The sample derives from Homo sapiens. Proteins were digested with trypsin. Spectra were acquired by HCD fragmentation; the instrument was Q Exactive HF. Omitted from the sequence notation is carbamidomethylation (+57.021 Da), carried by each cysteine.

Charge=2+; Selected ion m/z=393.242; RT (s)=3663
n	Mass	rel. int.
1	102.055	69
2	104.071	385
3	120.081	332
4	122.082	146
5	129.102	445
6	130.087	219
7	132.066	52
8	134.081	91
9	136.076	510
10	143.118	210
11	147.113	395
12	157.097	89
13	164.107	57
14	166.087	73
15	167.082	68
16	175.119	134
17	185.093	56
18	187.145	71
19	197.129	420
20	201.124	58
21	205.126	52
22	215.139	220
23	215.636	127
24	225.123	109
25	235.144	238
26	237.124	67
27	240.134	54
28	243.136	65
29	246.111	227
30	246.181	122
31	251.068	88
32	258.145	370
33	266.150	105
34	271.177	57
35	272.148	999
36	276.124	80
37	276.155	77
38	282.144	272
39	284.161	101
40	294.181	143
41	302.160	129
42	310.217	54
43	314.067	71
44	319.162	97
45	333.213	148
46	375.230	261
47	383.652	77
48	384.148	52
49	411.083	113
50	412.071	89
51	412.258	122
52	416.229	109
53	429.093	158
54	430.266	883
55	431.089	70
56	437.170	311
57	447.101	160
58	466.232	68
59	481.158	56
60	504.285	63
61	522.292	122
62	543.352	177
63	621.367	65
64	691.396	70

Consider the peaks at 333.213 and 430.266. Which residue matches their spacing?
The observed gap, 97.053, agrees with the residue mass of proline (P), 97.053.

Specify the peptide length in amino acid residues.
Its length is 7 residues.

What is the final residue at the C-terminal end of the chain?
K (lysine).

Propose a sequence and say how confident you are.
  ELLPSVK: almost certain, 98%

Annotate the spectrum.
a1 at 102.055; y1-H2O at 129.102; y1-NH3 at 130.087; y1 at 147.113; a2 at 215.139; y4^2+ at 215.636; b2-H2O at 225.123; b2 at 243.136; y2 at 246.181; PSV-H2O internal at 266.150; PSV internal at 284.161; y3 at 333.213; y4-H2O at 412.258; y4 at 430.266; b5-H2O at 522.292; y5 at 543.352; b6-H2O at 621.367

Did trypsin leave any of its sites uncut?
None present.

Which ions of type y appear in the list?
y1, y2, y3, y4 and y5.

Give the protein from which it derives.
Telomerase-binding protein EST1A (SMG6, Q86US8), residues 1021 to 1027; number of other genes with the same peptide: 1.

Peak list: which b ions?
b2.